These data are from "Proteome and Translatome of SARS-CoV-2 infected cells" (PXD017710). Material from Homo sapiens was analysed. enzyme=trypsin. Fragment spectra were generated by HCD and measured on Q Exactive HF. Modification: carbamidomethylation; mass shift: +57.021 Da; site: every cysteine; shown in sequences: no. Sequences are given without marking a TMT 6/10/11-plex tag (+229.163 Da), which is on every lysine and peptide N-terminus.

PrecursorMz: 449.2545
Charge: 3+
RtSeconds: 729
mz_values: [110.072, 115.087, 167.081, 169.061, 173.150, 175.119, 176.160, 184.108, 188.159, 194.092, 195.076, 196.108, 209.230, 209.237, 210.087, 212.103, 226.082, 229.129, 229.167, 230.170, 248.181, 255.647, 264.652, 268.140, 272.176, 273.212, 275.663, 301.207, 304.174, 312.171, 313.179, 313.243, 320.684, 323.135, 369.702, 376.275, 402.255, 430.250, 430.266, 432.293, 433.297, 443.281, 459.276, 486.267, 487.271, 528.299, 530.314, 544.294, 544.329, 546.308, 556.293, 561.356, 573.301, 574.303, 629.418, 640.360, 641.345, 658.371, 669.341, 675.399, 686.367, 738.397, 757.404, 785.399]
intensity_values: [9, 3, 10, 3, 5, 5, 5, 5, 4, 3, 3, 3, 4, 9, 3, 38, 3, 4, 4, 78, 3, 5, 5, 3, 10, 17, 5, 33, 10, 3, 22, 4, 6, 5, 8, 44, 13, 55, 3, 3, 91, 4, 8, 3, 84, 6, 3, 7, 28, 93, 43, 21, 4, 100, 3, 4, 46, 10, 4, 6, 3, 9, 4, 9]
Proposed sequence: AEGSPNQGK
Match probability: 0.99
Modifications: only the fixed ones
Formula: C51[13C]8H98N14[15N]2O19
Calculated mass: 1344.7403 Da
Mass error: +1.0 ppm
Explained intensity: 74%
Protein's organism: Homo sapiens
Order not shown by the fragments: none
Labelled peaks: int PN-CO = 184.108 | int PN = 212.103 | tag ion = 230.170 | a1 = 273.212 | b1 = 301.207 | y1 = 376.275 | a2 = 402.255 | b2 = 430.250 | y2 = 433.297 | a3 = 459.276 | b3 = 487.271 | y3-NH3 = 544.329 | a4 = 546.308 | b4-H2O = 556.293 | y3 = 561.356 | b4 = 574.303 | y4-NH3 = 658.371 | y4 = 675.399 | a6 = 757.404 | b6 = 785.399